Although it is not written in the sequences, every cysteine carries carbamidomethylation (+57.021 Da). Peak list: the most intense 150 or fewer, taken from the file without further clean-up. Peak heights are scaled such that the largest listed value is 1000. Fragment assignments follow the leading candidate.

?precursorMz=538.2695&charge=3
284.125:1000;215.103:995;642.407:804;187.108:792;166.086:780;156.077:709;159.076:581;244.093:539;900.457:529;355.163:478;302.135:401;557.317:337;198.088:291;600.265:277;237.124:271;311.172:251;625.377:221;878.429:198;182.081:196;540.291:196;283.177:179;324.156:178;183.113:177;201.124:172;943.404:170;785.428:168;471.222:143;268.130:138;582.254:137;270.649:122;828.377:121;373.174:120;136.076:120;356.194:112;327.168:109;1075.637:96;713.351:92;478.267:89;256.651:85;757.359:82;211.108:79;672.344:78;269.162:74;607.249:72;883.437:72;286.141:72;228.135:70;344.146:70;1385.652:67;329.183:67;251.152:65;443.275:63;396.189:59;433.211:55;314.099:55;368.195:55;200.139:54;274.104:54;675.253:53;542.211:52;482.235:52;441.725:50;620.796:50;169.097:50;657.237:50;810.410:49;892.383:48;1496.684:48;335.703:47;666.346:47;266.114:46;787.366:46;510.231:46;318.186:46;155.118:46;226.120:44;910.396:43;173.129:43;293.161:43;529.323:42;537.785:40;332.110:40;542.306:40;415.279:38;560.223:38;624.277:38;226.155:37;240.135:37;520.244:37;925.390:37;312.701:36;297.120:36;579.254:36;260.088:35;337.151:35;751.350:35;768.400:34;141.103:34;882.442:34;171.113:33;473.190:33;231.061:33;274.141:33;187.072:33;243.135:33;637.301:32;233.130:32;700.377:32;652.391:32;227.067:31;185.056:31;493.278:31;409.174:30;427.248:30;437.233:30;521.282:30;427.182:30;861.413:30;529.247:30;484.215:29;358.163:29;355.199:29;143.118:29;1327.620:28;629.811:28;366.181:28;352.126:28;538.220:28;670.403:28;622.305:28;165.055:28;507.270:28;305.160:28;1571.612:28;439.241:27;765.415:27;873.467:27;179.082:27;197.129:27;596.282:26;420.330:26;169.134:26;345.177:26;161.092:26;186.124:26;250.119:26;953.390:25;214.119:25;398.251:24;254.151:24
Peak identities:
mz,ion
156.08,y1
269.16,y2
356.19,y3
471.22,y4
600.27,y5
713.35,y6
828.38,y7
943.40,y8
443.28,b4
557.32,b5
670.40,b6
335.70,b6^2
785.43,b7
900.46,b8
507.27,b9^2
251.15,y2-18
582.25,y5-18
925.39,y8-18
540.29,b5-17
270.65,b5-17^2
652.39,b6-18
768.40,b7-17
882.44,b8-18
883.44,b8-17
441.73,b8-18^2
620.80,b11-17^2
1327.62,b12-17
415.28,a4
529.32,a5
642.41,a6
311.17,internal TNI-18
314.10,internal EDS-18
329.18,internal TNI
332.11,internal EDS
344.15,internal IDD
358.16,internal DIE
473.19,internal DDIE
Match: RKGTNIDDIEDSIH [99%]
Mods: none | Error: +0.9 ppm | From protein: Ribosome biogenesis protein NOP53 (Y39B6A.33, Q9NEU5) | Residues: 21-34 | Precursor neutral mass: 1611.787 Da | Specificity: one end was not made by the enzyme

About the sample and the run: The sample originates from Caenorhabditis elegans. The peptides come from proteins digested with chymotrypsin.